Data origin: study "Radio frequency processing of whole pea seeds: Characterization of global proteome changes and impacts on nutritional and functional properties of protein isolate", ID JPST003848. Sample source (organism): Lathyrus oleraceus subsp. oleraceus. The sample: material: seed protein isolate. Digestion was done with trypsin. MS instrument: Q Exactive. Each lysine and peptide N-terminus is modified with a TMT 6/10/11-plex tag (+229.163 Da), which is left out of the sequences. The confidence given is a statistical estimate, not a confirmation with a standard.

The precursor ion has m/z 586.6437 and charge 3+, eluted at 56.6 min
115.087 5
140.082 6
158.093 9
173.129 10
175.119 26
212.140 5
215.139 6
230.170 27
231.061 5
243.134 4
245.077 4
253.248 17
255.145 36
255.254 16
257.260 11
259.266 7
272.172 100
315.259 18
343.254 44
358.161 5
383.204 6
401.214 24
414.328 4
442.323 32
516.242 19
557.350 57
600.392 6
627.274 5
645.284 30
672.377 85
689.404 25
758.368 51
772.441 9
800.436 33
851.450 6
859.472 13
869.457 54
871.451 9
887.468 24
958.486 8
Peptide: IVDDQSILEDEPR - 99%
Precursor error: +2.7 ppm
Explained intensity: 87%
Cleavages seen: 12 of 12
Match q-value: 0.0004
Taxon: Pisum sativum
Neutral mass: 1756.909 Da
Stretches of unproven order: none
Identified fragments: [(272.172, "y2"), (672.377, "b4"), (557.350, "b3"), (869.457, "b6-H2O"), (758.368, "y6"), (343.254, "b1"), (255.145, "y2-NH3"), (800.436, "b5"), (442.323, "b2"), (645.284, "y5"), (230.170, "intact tag"), (175.119, "y1"), (887.468, "b6"), (401.214, "y3"), (516.242, "y4"), (315.259, "a1"), (859.472, "a6"), (871.451, "y7"), (158.093, "y1-NH3"), (772.441, "a5"), (958.486, "y8"), (215.139, "int(LE-CO)"), (383.204, "y3-H2O"), (358.161, "int(LED)"), (627.274, "y5-H2O"), (231.061, "int(DD)"), (243.134, "int(LE)"), (245.077, "int(ED)"), (414.328, "a2")]